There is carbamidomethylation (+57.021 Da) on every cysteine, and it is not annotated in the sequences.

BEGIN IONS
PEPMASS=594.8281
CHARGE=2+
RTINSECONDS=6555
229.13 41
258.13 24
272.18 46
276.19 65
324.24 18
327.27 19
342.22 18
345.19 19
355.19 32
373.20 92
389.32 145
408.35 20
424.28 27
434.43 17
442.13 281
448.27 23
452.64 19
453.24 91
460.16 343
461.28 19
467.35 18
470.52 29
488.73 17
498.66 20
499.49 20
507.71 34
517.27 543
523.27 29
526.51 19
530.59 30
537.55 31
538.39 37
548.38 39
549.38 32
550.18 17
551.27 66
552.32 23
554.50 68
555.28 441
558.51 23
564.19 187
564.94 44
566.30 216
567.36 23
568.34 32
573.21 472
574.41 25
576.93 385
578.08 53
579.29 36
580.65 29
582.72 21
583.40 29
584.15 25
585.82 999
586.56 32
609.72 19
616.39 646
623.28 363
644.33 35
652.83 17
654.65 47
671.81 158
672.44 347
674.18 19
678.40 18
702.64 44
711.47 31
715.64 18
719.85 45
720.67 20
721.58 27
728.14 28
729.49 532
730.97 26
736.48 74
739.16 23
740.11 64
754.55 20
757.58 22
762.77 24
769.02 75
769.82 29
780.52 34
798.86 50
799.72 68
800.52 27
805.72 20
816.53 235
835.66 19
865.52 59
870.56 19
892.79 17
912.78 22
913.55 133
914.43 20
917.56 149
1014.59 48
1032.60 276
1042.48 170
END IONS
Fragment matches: 276.19 = y2 | 389.32 = y3 | 517.27 = y4 | 616.39 = y5 | 729.49 = y6 | 816.53 = y7 | 917.56 = y8 | 1032.60 = y9 | 272.18 = b2 | 373.20 = b3 | 460.16 = b4 | 573.21 = b5 | 672.44 = b6 | 913.55 = b8 | 1042.48 = b9 | 258.13 = y2-H2O | 711.47 = y6-H2O | 355.19 = b3-H2O | 442.13 = b4-H2O | 555.28 = b5-H2O | 585.82 = p-H2O 2+ | 461.28 = b4 13C | 574.41 = b5 13C | 914.43 = b8 13C
Possible sequences: {"(+43.01)-IDTSLVQIEK": "fairly high"}
PTMs: carbamylation on the N-terminus
Molecular formula: C51H89N13O19
Calculated mass: 1187.6398 Da
Share of listed intensity explained: 63%
Bonds covered: 9 of 9
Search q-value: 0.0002

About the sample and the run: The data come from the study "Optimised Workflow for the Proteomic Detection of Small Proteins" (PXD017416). The sample originates from Bacillus subtilis subsp. subtilis str. 168. Proteolysis: trypsin. Spectra were acquired by CID fragmentation. Fragment tolerance: 0.5 m/z.